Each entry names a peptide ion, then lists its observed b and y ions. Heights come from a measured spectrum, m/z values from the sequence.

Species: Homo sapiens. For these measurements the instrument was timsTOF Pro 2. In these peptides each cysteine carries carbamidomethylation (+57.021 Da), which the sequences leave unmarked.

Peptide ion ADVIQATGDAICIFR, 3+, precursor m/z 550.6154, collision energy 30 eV
286.14 0.14 <b3>
322.19 0.57 <y2>
399.22 0.77 <b4>
435.27 0.70 <y3>
527.28 0.32 <b5>
595.30 1.00 <y4>
598.32 0.35 <b6>
699.37 0.46 <b7>
708.39 0.41 <y5>
756.39 0.34 <b8>
779.42 0.29 <y6>
871.42 0.32 <b9>
894.45 0.35 <y7>
951.47 0.25 <y8>
1123.56 0.38 <y10>

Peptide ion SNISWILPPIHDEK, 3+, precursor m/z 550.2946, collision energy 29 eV
276.16 0.34 <y2>
315.17 0.41 <b3>
369.69 0.37 <y6 2+>
391.18 0.49 <y3>
418.22 0.57 <y7 2+>
474.76 0.03 <y8 2+>
528.24 0.29 <y4>
588.28 0.33 <b5>
641.33 0.38 <y5>
667.86 0.57 <y11 2+>
701.36 0.44 <b6>
738.38 0.19 <y6>
835.43 1.00 <y7>
948.51 0.25 <y8>
1061.60 0.25 <y9>
1334.71 0.16 <y11>

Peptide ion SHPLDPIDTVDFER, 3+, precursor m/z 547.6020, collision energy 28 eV
225.10 0.32 <b2>
304.16 0.47 <y2>
435.24 0.25 <b4>
451.23 0.66 <y3>
488.74 0.27 <b9 2+>
550.26 1.00 <b5>
566.26 0.61 <y4>
647.31 0.50 <b6>
665.33 0.63 <y5>
760.40 0.38 <b7>
766.37 0.27 <y6>
875.43 0.38 <b8>
881.40 0.87 <y7>
976.47 0.37 <b9>